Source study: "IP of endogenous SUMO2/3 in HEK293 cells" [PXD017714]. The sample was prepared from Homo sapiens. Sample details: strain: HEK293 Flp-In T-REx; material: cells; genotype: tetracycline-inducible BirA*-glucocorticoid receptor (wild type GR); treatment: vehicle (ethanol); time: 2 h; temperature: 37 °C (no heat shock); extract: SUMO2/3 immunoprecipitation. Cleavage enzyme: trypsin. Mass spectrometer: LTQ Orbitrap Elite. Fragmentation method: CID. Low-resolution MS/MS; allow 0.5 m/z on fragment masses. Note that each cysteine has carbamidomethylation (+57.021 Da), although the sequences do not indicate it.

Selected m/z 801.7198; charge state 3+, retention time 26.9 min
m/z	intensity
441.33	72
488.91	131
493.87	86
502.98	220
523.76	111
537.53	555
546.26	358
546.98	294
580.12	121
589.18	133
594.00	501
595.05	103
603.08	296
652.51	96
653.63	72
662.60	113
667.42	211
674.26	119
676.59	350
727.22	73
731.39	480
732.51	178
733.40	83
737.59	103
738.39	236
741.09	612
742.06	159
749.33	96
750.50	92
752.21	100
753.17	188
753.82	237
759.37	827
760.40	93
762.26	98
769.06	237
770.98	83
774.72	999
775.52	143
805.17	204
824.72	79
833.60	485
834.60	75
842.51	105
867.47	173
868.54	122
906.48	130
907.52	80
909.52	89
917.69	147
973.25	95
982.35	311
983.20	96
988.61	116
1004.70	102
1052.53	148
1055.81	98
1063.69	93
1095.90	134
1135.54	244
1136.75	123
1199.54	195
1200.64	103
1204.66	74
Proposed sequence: GRPEVIQSHSIFEQGPAEM[Oxidation]M[Oxidation]K
Conf.: near certain
Monoisotopic mass: 2402.1359 Da | Mass error: +0.7 ppm | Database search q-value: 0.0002 | Protein match: DNA-directed RNA polymerase III subunit RPC4 (POLR3D, P05423) | Residues the ladder does not order: G1-R2, P3-I6, Q7-S8, P16-A17, M20-K21
Explained peaks:
441.33,y3+
738.39,y6+
1052.53,y9+
1199.54,y10+
769.06,y13++
1095.90,y19++
652.51,b6+
867.47,b8+
1004.70,b9+
502.98,b9++
546.26,b10++
1204.66,b11+
603.08,b11++
676.59,b12++
741.09,b13++
805.17,b14++
833.60,b15++
917.69,b17++
1055.81,b19++
594.00,b11-H2O++
824.72,b15-H2O++
982.35,b18++ or y17++
868.54,b8+ isotope
1200.64,y10+ isotope